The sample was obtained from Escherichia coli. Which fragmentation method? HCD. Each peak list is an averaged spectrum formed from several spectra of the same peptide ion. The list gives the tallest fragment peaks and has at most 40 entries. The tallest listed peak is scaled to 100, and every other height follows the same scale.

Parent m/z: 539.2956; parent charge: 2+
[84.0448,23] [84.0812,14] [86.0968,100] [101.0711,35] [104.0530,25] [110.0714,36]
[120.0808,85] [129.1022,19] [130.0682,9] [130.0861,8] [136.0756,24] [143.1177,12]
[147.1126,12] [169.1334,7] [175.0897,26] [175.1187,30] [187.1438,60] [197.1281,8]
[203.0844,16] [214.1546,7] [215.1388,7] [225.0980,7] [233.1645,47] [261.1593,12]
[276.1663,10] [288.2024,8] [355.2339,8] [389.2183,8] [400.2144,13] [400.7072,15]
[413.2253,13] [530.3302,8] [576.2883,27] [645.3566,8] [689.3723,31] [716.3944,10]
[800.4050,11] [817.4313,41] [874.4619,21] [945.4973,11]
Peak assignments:
| m/z | ion |
|---|---|
| 84.0448 | Imm-Q-NH3 |
| 86.0968 | Imm-L/I |
| 101.0711 | Imm-Q |
| 110.0714 | Imm-H |
| 120.0808 | Imm-F |
| 136.0756 | Imm-Y |
| 175.1187 | y(1) |
| 233.1645 | a(2) |
| 261.1593 | b(2) |
| 276.1663 | y(2) |
| 355.2339 | LQL internal |
| 389.2183 | b(3) |
| 400.2144 | y(6)-H2O 2+ |
| 400.7072 | y(6)-NH3 2+ |
| 413.2253 | y(3) |
| 576.2883 | y(4) |
| 689.3723 | y(5) |
| 800.4050 | y(6)-NH3 |
| 817.4313 | y(6) |
Sequence: FLQLYHTR, secure, 99%
PTMs: none; Formula: C51H76N14O12; Monoisotopic mass: 1076.5767 Da; Intensity explained: 65%; Protein match: D-2-hydroxyglutarate dehydrogenase (ydiJ, P77748); Residues: 696-703; Organism: Escherichia coli; Order taken from the database: F1-L2